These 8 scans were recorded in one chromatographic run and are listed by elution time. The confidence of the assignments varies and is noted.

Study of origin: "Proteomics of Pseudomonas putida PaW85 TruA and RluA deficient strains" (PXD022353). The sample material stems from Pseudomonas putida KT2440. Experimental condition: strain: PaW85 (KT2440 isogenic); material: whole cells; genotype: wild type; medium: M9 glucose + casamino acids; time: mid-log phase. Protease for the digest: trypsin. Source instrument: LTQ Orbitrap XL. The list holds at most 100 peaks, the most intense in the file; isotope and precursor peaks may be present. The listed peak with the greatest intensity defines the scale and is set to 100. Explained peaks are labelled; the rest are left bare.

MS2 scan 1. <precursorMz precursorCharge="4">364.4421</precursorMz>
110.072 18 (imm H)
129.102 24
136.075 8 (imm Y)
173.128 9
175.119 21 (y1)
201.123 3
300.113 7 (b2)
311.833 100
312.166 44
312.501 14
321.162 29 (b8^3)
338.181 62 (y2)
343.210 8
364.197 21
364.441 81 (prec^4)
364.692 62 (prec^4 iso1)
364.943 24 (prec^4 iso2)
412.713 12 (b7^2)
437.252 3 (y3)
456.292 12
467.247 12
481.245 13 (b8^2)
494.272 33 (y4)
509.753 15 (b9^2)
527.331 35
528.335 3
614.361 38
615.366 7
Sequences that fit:
1) C(+39.99)RLTGRPHGVYR, 70%
2) something unlisted, 30%
Precursor neutral mass: 1453.739 Da

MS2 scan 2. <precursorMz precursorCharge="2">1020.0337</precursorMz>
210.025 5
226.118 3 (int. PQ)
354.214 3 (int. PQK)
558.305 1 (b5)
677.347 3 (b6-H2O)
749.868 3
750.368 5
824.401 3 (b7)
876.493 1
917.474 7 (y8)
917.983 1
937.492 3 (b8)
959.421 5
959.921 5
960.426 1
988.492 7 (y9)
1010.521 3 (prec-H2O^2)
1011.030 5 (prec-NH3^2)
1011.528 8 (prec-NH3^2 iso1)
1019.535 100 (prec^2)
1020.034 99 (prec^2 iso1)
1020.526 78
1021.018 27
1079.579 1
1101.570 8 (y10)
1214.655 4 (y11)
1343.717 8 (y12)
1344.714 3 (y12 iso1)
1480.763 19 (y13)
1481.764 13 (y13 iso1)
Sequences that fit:
1) FGPQKHEIIATVNSFHGR with an M+1 precursor, 90%
Chemical formula: C92H140N28O25
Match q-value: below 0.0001
Precursor neutral mass: 2038.053 Da (M+1 peak)
Residues the ladder does not order: F1-K5, T11-R18

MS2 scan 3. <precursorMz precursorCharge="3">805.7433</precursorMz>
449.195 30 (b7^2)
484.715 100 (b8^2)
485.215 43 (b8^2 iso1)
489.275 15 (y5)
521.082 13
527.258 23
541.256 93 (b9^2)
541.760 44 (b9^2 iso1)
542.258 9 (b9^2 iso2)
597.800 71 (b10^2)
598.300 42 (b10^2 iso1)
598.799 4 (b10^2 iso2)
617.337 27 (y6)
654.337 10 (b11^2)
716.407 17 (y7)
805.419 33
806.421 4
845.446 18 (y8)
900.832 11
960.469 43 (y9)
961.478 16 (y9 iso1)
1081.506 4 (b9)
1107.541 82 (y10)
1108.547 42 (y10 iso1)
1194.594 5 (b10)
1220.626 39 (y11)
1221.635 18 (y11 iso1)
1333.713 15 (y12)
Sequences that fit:
1) KLC(+57.02)DEHNALLIFDEVQTGVGR with an M+1 precursor, 85%
2) ELC(+57.02)DKHNALLIFDEVQTGVGR with an M+1 precursor, 15%
Chemical formula: C104H168N30O34S
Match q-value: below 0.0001
Precursor neutral mass: 2414.208 Da (M+1 peak)
Residues the ladder does not order: K1-N7, T17-R21

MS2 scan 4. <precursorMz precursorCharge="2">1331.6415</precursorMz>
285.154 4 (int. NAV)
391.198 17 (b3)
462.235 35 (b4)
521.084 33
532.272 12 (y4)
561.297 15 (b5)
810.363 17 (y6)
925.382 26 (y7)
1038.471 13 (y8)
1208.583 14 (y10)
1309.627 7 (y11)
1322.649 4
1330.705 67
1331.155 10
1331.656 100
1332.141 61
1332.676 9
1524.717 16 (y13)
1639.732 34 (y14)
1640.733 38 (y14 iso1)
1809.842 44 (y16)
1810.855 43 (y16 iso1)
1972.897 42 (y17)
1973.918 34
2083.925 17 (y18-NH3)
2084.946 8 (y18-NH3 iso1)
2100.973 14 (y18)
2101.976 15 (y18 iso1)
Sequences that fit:
1) LYNAVQYGIDTNTGLIDYDEVER with an M+1 precursor, 50%
2) LYNAVQYGIDNTTGLIDYDEVER with an M+1 precursor, 45%
Precursor neutral mass: 2661.268 Da (M+1 peak)

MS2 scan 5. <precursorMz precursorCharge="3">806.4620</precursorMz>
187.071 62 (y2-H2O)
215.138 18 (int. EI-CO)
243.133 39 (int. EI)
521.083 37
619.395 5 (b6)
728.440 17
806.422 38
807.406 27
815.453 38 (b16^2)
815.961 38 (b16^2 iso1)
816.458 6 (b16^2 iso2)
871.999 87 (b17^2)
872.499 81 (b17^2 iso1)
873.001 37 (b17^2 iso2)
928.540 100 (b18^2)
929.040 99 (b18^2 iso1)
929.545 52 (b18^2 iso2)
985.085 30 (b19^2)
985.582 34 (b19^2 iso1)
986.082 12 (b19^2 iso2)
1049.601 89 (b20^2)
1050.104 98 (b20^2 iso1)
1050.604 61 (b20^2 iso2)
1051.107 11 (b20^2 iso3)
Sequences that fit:
1) VVAIHVAKGDRVTPGEILIEIEG with an M+2 precursor, 90%
Chemical formula: C108H183N29O33
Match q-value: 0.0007
Precursor neutral mass: 2416.364 Da (M+2 peak)
Residues the ladder does not order: V1-V6, A7-E16, I21-G23

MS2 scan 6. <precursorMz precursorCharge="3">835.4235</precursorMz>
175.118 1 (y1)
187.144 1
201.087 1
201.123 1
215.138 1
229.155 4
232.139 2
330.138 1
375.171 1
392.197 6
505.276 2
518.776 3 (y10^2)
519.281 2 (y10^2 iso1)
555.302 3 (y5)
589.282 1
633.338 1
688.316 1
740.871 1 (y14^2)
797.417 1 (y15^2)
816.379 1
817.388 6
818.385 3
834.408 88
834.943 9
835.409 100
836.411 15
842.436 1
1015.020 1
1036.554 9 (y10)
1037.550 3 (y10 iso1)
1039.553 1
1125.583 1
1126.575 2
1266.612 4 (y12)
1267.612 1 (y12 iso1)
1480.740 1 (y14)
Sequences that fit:
1) VGEAEYFIITIDDPEAAIHTAAR with an M+2 precursor, 90%
Chemical formula: C112H172N28O37
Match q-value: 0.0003
Precursor neutral mass: 2503.249 Da (M+2 peak)
Residues the ladder does not order: V1-I8, T10-I11, P14-I18, H19-A22

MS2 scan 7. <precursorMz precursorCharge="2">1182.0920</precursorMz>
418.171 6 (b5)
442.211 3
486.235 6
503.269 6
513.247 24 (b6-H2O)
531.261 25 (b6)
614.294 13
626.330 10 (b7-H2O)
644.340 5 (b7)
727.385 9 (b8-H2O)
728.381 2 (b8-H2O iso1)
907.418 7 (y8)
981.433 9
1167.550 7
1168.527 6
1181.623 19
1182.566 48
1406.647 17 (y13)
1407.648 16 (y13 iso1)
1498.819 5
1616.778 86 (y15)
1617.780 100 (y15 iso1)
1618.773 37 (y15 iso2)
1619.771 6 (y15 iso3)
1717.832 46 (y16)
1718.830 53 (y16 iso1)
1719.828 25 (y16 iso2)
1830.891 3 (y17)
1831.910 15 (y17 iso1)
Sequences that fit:
1) ATGGMLITPIGLDDVSQAEDMVK with an M+2 precursor, 60%
2) ATGGMLITPLGLDDVSQAEDMVK with an M+2 precursor, 25%
Precursor neutral mass: 2362.169 Da (M+2 peak)

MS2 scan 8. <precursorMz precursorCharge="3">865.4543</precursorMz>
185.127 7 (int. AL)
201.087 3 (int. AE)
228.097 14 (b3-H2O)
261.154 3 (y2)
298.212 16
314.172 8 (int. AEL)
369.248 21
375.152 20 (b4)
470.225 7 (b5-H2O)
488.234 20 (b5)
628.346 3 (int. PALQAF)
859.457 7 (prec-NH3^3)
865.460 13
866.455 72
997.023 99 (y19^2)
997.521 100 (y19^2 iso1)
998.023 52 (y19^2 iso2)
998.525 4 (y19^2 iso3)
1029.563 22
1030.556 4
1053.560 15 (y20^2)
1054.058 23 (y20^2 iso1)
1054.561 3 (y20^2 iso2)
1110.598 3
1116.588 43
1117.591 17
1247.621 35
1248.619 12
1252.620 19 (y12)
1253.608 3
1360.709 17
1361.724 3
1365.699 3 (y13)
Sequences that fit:
1) SSAELLPALQAFIGKDGTVSAFENK with an M+1 precursor, 90%
Chemical formula: C116H185N29O38
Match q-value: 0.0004
Precursor neutral mass: 2593.341 Da (M+1 peak)
Residues the ladder does not order: S1-E4, P7-F12, G14-E23, N24-K25